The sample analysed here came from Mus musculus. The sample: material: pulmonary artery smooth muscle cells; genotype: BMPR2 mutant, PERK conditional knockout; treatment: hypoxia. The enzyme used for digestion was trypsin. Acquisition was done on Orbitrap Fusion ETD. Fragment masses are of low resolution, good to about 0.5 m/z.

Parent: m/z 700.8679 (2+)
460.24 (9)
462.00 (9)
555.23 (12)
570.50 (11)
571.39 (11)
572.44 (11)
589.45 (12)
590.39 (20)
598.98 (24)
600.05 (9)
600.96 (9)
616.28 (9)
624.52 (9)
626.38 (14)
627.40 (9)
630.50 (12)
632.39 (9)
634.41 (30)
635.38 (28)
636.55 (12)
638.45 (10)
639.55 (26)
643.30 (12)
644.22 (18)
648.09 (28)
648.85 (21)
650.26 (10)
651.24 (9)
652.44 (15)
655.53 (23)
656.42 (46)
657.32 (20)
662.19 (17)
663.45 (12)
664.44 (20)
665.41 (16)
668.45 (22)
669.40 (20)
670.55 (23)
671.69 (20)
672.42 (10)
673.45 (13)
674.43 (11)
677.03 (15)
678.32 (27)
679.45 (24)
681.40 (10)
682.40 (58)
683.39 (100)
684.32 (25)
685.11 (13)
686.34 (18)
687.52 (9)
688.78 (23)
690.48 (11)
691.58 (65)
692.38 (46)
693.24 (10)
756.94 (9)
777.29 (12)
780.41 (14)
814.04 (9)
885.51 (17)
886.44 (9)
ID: EKEEPLNEKVVS
Est. probability: 90%
Close rivals: none
Formula: C60H101N15O23; Theoretical neutral mass: 1399.7195 Da; Error: +1.3 ppm; Intensity explained: 7%; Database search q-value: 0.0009; Organism: Mus musculus; Order not shown by the fragments: E1-E4, P5-S12
Peak assignments:
460.24 (9) (?)
462.00 (9) (?)
555.23 (12) (?)
570.50 (11) (?)
571.39 (11) (?)
572.44 (11) (?)
589.45 (12) (?)
590.39 (20) (?)
598.98 (24) (?)
600.05 (9) (?)
600.96 (9) (?)
616.28 (9) (?)
624.52 (9) (?)
626.38 (14) (?)
627.40 (9) (?)
630.50 (12) (?)
632.39 (9) (?)
634.41 (30) (?)
635.38 (28) (?)
636.55 (12) (?)
638.45 (10) (?)
639.55 (26) (?)
643.30 (12) (?)
644.22 (18) (?)
648.09 (28) (?)
648.85 (21) (?)
650.26 (10) (?)
651.24 (9) (?)
652.44 (15) (?)
655.53 (23) (?)
656.42 (46) (?)
657.32 (20) (?)
662.19 (17) (?)
663.45 (12) (?)
664.44 (20) (?)
665.41 (16) (?)
668.45 (22) (?)
669.40 (20) (?)
670.55 (23) (?)
671.69 (20) (?)
672.42 (10) (?)
673.45 (13) (?)
674.43 (11) (?)
677.03 (15) (?)
678.32 (27) (?)
679.45 (24) (?)
681.40 (10) (?)
682.40 (58) (?)
683.39 (100) (?)
684.32 (25) (?)
685.11 (13) (?)
686.34 (18) (?)
687.52 (9) (?)
688.78 (23) (?)
690.48 (11) (?)
691.58 (65) (parent-H2O 2+)
692.38 (46) (?)
693.24 (10) (?)
756.94 (9) (?)
777.29 (12) (?)
780.41 (14) (?)
814.04 (9) (?)
885.51 (17) (y8)
886.44 (9) (y8 isotope)